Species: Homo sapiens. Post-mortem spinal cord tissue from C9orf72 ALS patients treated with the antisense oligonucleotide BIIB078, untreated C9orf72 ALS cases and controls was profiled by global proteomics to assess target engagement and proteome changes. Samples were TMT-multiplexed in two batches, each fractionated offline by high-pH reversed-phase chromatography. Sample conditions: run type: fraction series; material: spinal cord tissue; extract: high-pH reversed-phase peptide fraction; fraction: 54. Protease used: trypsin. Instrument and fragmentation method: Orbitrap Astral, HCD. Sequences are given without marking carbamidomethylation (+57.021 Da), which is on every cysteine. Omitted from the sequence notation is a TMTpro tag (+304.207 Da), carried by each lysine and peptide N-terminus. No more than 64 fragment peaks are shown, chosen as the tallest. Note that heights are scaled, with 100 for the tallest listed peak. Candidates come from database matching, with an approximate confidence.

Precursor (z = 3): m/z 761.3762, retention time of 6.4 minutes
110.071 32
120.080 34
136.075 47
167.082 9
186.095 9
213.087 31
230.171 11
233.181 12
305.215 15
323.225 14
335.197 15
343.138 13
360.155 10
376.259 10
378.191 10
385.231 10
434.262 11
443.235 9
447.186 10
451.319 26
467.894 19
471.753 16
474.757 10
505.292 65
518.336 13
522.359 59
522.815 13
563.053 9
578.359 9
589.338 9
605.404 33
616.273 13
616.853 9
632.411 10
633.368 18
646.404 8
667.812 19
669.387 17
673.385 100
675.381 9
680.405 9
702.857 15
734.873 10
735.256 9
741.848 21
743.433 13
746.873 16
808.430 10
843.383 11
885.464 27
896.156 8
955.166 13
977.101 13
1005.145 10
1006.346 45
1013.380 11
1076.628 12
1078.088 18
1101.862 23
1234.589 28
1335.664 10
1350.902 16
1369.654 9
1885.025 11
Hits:
1) AEPAPDFSDYSEM(+15.99)AK (prob. 99%)
Modified residues: oxidation on M13; Precursor mass error: -0.1 ppm; Cleavages seen: 9 of 14; Organism: Homo sapiens; Neutral mass: 2281.107 Da; Peptide ends: one end was not made by the enzyme; Order not fixed by the main ion series: P3-A4, P5-D6, F7-D9, S11-E12
Peaks accounted for:
m/z 673.385: b4
m/z 505.292: b2
m/z 522.359: y2
m/z 136.075: immonium Y
m/z 120.080: immonium F
m/z 1234.589: b9
m/z 885.464: b6
m/z 451.319: y1
m/z 669.387: y3
m/z 305.215: tag ion
m/z 335.197: y3 2+
m/z 360.155: int PDF
m/z 376.259: b1
m/z 447.186: int PDFS
m/z 443.235: y5 2+